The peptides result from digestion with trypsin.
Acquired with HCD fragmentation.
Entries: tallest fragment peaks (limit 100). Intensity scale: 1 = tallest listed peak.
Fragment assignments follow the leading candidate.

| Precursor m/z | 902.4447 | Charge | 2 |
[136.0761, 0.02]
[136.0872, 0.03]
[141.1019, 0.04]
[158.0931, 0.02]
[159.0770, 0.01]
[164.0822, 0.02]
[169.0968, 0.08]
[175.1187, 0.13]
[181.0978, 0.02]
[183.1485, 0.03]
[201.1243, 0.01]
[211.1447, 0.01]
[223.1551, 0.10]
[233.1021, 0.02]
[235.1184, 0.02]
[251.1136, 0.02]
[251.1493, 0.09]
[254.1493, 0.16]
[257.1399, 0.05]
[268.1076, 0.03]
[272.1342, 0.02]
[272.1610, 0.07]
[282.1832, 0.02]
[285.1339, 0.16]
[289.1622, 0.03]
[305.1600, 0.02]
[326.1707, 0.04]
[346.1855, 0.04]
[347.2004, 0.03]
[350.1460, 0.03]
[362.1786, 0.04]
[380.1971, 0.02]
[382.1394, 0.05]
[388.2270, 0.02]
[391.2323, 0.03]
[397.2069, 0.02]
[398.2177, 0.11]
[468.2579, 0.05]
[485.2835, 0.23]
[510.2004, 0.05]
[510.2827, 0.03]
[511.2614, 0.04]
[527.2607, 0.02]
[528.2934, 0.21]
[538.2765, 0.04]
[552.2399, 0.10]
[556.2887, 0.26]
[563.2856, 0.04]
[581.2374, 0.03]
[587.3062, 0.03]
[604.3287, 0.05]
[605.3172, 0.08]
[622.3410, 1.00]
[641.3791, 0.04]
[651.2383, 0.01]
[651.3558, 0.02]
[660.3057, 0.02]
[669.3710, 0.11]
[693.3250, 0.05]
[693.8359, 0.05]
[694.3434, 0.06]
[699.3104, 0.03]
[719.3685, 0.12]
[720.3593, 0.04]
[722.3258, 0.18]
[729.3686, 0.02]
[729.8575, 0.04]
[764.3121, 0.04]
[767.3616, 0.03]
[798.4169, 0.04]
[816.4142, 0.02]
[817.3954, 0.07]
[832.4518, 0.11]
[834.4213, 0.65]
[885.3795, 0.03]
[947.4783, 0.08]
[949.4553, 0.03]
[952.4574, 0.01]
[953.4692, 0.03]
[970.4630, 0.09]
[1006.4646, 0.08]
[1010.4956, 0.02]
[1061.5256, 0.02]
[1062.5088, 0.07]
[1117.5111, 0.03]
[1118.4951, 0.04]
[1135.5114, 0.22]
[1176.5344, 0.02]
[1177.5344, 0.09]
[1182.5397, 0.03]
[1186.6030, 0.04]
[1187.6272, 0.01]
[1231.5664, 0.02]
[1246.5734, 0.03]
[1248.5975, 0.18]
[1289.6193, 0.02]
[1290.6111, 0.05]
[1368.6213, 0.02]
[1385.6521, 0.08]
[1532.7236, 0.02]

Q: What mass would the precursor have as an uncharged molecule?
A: The expression (m/z − 1.00728) × 2 evaluates to 1802.875 Da.

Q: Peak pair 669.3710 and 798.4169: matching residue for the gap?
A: The residue mass of glutamate (E) is 129.0426, which matches the gap of 129.0459.

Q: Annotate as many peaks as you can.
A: 175.12 = y(1), 289.16 = y(2), 388.23 = y(3), 485.28 = y(4), 622.34 = y(5), 834.42 = y(7), 949.46 = y(8), 1006.46 = y(9), 1135.51 = y(10), 1248.60 = y(11), 1385.65 = y(12), 693.33 = y(12)^2, 1532.72 = y(13), 159.08 = b(2), 272.16 = b(3), 556.29 = b(5), 669.37 = b(6), 798.42 = b(7), 970.46 = b(9), 1182.54 = b(11), 660.31 = b(12)^2, 158.09 = y(1)-NH3, 272.13 = y(2)-NH3, 468.26 = y(4)-NH3, 605.32 = y(5)-NH3, 816.41 = y(7)-H2O, 817.40 = y(7)-NH3, 1117.51 = y(10)-H2O, 1118.50 = y(10)-NH3, 1231.57 = y(11)-NH3, 1368.62 = y(12)-NH3, 254.15 = b(3)-H2O, 538.28 = b(5)-H2O, 651.36 = b(6)-H2O, 952.46 = b(9)-H2O, 528.29 = a(5), 641.38 = a(6), 201.12 = internal SI, 223.16 = internal HI-CO, 235.12 = internal HP, 251.15 = internal HI, 257.14 = internal FH-CO, 285.13 = internal FH, 350.15 = internal PDH, 398.22 = internal IFH, 527.26 = internal FHIE

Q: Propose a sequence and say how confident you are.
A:
#1 ASIFHIEGDPDHPVNR (99%)

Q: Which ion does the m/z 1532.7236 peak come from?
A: Assignment for m/z 1532.7236: y(13), i.e. the last 13 residues (FHIEGDPDHPVNR), charge 1+.

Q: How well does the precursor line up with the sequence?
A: The calculated m/z equals 902.4423; accordingly, the error equals +2.7 ppm.

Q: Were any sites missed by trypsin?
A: There are none.

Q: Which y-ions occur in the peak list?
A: y1, y2, y3, y4, y5, y7, y8, y9, y10, y11, y12 and y13.